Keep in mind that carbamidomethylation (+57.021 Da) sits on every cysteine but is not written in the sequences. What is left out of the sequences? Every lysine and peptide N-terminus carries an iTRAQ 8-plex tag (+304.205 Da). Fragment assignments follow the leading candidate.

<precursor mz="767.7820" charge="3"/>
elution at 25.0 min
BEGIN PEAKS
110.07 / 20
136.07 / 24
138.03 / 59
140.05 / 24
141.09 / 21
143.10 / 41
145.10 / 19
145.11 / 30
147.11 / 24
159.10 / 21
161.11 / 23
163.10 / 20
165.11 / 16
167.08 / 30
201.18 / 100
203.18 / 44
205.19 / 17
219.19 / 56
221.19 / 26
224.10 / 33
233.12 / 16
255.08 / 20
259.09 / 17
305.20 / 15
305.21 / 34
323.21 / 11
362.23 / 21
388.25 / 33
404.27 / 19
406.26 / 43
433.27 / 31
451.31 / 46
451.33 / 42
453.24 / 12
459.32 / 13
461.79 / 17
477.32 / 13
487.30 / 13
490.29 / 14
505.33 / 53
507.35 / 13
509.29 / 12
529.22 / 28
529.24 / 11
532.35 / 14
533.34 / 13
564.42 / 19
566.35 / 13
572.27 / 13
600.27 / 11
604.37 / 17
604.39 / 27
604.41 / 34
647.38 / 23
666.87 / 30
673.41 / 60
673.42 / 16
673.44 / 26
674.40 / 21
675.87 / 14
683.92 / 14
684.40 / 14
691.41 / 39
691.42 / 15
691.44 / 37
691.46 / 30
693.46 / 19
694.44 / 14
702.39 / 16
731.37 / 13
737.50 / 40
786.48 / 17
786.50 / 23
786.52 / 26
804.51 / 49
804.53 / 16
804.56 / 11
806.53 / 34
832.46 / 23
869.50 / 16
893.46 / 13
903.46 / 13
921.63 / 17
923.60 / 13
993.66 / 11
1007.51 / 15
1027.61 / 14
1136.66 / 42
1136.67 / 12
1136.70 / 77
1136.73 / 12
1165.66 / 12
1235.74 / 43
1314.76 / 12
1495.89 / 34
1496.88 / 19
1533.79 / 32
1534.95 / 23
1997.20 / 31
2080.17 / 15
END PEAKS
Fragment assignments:
451.31 → y1
693.46 → y3
806.53 → y4
737.50 → b1
1136.70 → b5
1235.74 → b6
869.50 → b10++
Suggested sequence: KGQVDVMELELK (0.60)
Measured neutral mass: 2300.324 Da

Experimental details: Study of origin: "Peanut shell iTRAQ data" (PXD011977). The material is from Arachis hypogaea. The peptides result from digestion with trypsin. Acquisition was done on TripleTOF 5600.